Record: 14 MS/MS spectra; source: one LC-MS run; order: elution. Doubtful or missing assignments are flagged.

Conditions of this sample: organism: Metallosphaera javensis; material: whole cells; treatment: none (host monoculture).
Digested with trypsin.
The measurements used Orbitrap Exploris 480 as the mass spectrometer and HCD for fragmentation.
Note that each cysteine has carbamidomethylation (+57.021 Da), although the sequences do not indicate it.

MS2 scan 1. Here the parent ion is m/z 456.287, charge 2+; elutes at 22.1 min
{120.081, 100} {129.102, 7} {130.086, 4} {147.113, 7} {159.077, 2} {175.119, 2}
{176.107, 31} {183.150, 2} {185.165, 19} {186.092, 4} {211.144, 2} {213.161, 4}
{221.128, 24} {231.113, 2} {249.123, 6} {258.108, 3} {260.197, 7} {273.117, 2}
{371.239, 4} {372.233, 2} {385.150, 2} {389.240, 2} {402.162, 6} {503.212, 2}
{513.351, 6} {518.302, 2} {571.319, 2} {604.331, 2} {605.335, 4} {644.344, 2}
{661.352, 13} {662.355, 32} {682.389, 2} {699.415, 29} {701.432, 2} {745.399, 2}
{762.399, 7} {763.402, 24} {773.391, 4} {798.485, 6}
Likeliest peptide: LVGELRPK (strong)
Peak assignments: 699.42 y6 | 185.17 a2 | 147.11 y1 | 129.10 y1-H2O | 798.49 y7 | 513.35 y4 | 130.09 y1-NH3 | 213.16 b2 | 682.39 y6-NH3
Probable co-eluting peptide: FTGSQELK [z=2] - 249.12 b2 | 260.20 y2 | 389.24 y3 | 604.33 y5 | 661.35 y6 | 762.40 y7

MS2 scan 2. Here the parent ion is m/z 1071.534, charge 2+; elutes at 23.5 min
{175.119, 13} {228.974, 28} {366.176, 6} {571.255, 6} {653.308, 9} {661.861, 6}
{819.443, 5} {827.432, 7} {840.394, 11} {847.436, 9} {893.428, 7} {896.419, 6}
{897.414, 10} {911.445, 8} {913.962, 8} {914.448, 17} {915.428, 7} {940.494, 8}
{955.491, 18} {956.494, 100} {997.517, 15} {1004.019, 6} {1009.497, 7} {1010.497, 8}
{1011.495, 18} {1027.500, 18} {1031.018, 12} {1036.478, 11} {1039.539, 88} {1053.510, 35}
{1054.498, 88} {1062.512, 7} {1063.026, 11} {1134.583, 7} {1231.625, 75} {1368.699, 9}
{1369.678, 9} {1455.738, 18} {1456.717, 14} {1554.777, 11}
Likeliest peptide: GVAM(+15.99)NVVSHPHGGGLHQSVSR (strong)
Peak assignments: 1039.54 prec-CH4SO(2+) | 1231.63 y12 | 1455.74 y14 | 997.52 y10 | 175.12 y1 | 1063.03 prec-NH3(2+) | 1554.78 y15 | 1368.70 y13 | 847.44 b9-CH4SO | 911.45 b9 | 940.49 y9 | 1134.58 y11 | 893.43 b9-H2O | 1062.51 prec-H2O(2+) | 827.43 y16(2+) | 571.26 b6-NH3

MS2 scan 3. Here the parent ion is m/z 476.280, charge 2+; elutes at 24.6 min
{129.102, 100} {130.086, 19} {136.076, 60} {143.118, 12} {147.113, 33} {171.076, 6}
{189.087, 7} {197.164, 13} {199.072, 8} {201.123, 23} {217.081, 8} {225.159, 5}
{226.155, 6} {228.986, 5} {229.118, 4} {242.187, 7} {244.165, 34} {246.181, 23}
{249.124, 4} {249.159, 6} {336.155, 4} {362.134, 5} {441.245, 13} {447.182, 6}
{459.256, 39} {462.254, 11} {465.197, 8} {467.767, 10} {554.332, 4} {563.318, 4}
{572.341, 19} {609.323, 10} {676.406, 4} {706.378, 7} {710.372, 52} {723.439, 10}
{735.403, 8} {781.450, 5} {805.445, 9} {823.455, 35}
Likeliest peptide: KLTFSEVK (very strong)
Peak assignments: 129.10 y1-H2O | 710.37 y6 | 823.46 y7 | 147.11 y1 | 246.18 y2 | 130.09 y1-NH3 | 462.25 y4 | 609.32 y5 | 467.77 prec-NH3(2+) | 805.45 b7 | 465.20 int(TFSE) | 242.19 b2 | 706.38 b6 | 225.16 b2-NH3 | 336.16 int(TFS)

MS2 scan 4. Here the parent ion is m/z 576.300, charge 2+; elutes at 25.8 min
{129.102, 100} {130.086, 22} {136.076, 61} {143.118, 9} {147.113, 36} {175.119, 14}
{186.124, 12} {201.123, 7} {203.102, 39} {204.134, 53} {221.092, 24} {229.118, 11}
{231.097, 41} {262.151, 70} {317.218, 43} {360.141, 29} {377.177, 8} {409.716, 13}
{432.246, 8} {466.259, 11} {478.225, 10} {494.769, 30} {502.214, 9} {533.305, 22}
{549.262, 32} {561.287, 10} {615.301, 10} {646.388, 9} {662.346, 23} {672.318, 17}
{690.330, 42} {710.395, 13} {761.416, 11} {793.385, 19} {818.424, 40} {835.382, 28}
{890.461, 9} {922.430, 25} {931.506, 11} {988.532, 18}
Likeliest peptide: YGLKEEDLGK (very strong)
Peak assignments: 129.10 y1-H2O | 136.08 immonium Y | 204.13 y2 | 317.22 y3 | 690.33 y6 | 818.42 y7 | 147.11 y1 | 494.77 y9(2+) | 835.38 b7 | 221.09 b2 | 130.09 y1-NH3 | 988.53 y9 | 672.32 y6-H2O | 409.72 y7(2+) | 186.12 y2-H2O | 931.51 y8 | 229.12 int(DL) | 466.26 y8(2+) | 561.29 y5 | 502.21 int(KEED) | 432.25 y4 | 201.12 int(DL-CO)

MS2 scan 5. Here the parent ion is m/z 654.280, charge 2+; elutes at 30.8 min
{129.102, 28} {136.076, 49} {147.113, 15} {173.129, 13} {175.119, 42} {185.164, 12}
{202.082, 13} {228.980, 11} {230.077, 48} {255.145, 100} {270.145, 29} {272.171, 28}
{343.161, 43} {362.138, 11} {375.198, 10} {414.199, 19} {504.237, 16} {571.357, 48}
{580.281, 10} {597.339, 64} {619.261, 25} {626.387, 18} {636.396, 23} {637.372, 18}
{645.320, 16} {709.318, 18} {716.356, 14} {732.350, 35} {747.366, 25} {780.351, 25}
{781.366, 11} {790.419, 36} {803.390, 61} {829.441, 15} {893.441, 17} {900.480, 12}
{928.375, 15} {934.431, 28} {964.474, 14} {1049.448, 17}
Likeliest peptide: GSNDMALDEAER (very strong)
Peak assignments: 803.39 y7 | 175.12 y1 | 732.35 y6 | 934.43 y8 | 619.26 y5 | 1049.45 y9 | 504.24 y4 | 375.20 y3

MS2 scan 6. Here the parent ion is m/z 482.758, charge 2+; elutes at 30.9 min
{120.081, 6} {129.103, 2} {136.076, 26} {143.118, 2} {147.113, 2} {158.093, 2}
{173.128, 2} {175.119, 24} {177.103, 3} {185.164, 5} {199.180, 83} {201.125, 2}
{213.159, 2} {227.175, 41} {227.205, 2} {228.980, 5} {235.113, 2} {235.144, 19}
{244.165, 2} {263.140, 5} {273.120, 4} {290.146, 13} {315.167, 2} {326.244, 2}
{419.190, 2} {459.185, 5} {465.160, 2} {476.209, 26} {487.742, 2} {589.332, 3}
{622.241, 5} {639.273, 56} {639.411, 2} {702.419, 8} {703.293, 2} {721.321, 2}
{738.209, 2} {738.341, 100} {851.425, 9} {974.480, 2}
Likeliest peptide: LIVYGEDR (very strong)
Peak assignments: 738.34 y6 | 199.18 a2 | 639.27 y5 | 227.18 b2 | 476.21 y4 | 136.08 immonium Y | 175.12 y1 | 235.14 int(VY-CO) | 290.15 y2 | 851.43 y7 | 459.19 y4-NH3 | 185.16 int(IV-CO) | 263.14 int(VY) | 622.24 y5-NH3 | 273.12 y2-NH3 | 721.32 y6-NH3 | 326.24 b3 | 158.09 y1-NH3 | 213.16 int(IV) | 419.19 y3 | 465.16 int(YGED)

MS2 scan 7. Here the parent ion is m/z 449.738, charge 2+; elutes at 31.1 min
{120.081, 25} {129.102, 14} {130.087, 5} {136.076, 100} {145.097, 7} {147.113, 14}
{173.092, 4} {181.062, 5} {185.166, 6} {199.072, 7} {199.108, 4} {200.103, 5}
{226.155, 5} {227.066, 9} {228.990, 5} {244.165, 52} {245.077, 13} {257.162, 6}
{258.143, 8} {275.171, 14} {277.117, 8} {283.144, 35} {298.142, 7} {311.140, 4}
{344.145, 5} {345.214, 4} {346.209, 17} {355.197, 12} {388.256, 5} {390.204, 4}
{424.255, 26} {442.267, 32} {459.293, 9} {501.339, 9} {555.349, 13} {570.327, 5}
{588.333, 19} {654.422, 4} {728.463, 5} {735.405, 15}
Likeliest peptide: YFEIAQK (very strong)
Peak assignments: 136.08 immonium Y | 283.14 a2 | 442.27 y4-NH3 | 120.08 immonium F | 588.33 y5 | 346.21 y3 | 735.41 y6 | 147.11 y1 | 129.10 y1-H2O | 275.17 y2 | 459.29 y4 | 277.12 int(FE) | 258.14 y2-NH3 | 257.16 y2-H2O | 570.33 y5-H2O | 200.10 int(AQ) | 130.09 y1-NH3 | 390.20 int(FEI) | 311.14 b2

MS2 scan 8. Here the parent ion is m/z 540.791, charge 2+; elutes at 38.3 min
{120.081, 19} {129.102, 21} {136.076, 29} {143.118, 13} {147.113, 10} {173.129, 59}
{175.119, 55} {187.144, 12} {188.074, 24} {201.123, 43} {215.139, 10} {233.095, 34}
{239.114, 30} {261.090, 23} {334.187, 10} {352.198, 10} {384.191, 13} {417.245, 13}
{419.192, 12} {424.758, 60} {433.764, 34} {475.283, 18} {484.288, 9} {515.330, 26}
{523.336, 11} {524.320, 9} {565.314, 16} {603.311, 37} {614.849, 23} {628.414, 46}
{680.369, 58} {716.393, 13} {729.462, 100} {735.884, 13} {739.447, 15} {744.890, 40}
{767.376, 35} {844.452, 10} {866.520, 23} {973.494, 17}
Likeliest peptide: TVIPSYAMAK (strong)
Peak assignments: 173.13 a2 | 201.12 b2 | 767.38 y7 | 136.08 immonium Y | 129.10 y1-H2O | 384.19 y7(2+) | 147.11 y1

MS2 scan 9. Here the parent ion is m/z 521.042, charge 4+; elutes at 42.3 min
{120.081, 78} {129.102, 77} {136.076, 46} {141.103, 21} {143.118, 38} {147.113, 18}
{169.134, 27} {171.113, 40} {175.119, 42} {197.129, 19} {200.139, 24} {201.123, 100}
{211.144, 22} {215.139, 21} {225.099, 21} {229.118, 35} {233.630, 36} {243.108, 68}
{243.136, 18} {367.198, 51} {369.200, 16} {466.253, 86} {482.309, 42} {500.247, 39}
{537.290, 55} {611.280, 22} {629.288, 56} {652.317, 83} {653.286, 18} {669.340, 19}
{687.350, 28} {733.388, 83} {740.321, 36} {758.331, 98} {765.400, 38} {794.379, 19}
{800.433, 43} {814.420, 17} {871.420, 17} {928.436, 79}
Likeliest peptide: DLVLHSM(+15.99)SVALTTSKPPLR (weak)
Peak assignments: 201.12 a2 | 800.43 b15(2+) | 482.31 y4 | 175.12 y1 | 229.12 b2 | 794.38 b7-H2O

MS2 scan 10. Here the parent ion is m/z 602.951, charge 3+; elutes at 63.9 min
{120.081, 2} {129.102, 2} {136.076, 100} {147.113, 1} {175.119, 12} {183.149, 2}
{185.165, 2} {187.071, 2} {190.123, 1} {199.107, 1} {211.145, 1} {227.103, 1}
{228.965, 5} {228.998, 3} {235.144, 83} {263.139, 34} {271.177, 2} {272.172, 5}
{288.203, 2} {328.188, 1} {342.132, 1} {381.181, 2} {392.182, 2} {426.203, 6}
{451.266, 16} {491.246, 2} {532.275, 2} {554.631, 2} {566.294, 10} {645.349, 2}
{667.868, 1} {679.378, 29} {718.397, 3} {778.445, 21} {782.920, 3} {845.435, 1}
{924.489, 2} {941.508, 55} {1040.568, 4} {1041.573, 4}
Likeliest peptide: DATPEDLGYAELVEER (strong)
Peak assignments: 136.08 immonium Y | 175.12 y1 | 532.28 y4 | 645.35 y5 | 187.07 b2 | 845.44 y7 | 342.13 int(PED)

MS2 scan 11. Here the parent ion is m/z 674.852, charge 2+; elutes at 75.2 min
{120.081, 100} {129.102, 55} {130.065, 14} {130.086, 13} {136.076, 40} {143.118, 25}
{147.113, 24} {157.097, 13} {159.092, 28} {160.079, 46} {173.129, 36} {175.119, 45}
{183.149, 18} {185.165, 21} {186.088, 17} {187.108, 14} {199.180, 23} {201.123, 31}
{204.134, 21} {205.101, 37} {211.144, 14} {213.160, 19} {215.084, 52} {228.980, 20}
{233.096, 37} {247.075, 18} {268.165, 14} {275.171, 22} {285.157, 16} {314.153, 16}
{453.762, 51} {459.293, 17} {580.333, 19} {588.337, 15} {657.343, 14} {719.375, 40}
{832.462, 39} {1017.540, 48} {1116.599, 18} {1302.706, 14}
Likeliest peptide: MTVGQIMEAIAGK (very strong)
Peak assignments: 129.10 y1-H2O | 215.08 b2-H2O | 1017.54 y10 | 719.38 y7 | 832.46 y8 | 205.10 a2 | 233.10 b2 | 147.11 y1 | 275.17 y3 | 204.13 y2 | 1116.60 y11 | 459.29 y5 | 285.16 int(VGQ) | 314.15 b3-H2O | 588.34 y6 | 187.11 y2-NH3 | 130.09 y1-NH3

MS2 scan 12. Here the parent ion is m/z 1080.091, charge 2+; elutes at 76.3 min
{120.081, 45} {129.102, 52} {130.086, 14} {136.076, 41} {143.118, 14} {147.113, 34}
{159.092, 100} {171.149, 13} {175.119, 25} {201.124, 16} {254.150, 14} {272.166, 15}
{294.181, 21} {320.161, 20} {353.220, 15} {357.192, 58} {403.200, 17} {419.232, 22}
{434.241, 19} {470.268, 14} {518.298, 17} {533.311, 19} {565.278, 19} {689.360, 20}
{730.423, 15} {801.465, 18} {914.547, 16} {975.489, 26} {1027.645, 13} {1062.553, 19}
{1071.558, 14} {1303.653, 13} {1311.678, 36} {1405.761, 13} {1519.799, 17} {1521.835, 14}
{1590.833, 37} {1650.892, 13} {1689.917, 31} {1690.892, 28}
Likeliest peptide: LGWIVADEEIIREVELFK (strong)
Peak assignments: 159.09 immonium W | 357.19 b3 | 129.10 y1-H2O | 120.08 immonium F | 1590.83 y13 | 147.11 y1 | 1689.92 y14 | 294.18 y2 | 518.30 y4-H2O | 1519.80 y12 | 130.09 y1-NH3 | 143.12 a2

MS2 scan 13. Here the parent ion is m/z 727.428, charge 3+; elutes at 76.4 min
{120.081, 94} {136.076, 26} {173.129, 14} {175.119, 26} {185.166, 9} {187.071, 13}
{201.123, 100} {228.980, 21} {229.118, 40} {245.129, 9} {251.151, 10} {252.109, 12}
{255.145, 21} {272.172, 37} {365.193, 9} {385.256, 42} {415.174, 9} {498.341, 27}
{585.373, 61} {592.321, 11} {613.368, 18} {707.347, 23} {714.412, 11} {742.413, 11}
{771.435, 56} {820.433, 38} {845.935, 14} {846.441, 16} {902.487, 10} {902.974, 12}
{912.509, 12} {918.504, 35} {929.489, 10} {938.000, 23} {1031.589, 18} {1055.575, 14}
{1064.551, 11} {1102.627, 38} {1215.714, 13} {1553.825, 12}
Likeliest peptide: KVIPILQYLAEGIEPIVER (weak)
Peak assignments: 175.12 y1 | 136.08 immonium Y | 613.37 y5 | 912.51 y8 | 742.41 y6

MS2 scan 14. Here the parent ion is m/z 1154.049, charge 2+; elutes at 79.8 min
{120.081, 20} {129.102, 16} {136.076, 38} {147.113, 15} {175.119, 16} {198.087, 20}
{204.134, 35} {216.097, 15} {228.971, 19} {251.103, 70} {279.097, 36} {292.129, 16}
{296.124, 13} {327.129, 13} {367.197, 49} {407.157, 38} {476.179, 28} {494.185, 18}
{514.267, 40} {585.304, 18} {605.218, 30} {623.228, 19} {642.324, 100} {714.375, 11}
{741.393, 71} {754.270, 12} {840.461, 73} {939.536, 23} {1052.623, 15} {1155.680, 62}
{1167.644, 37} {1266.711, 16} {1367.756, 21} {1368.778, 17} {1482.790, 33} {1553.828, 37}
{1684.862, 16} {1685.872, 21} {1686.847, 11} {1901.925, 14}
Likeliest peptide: DYQSEMADTVDLVVVGAFYGK (very strong)
Peak assignments: 642.32 y6 | 840.46 y8 | 741.39 y7 | 251.10 a2 | 367.20 y3 | 514.27 y4 | 136.08 immonium Y | 407.16 b3 | 1167.64 y11 | 1553.83 y15 | 279.10 b2 | 204.13 y2 | 1482.79 y14 | 605.22 b5-H2O | 476.18 b4-H2O | 939.54 y9 | 1685.87 y16 isotope | 1367.76 y13 | 198.09 int(QS-H2O) | 120.08 immonium F | 623.23 b5 | 585.30 y5 | 494.19 b4 | 292.13 int(YQ) | 1684.86 y16 | 129.10 y1-H2O | 1266.71 y12 | 1052.62 y10 | 216.10 int(QS) | 147.11 y1 | 754.27 b6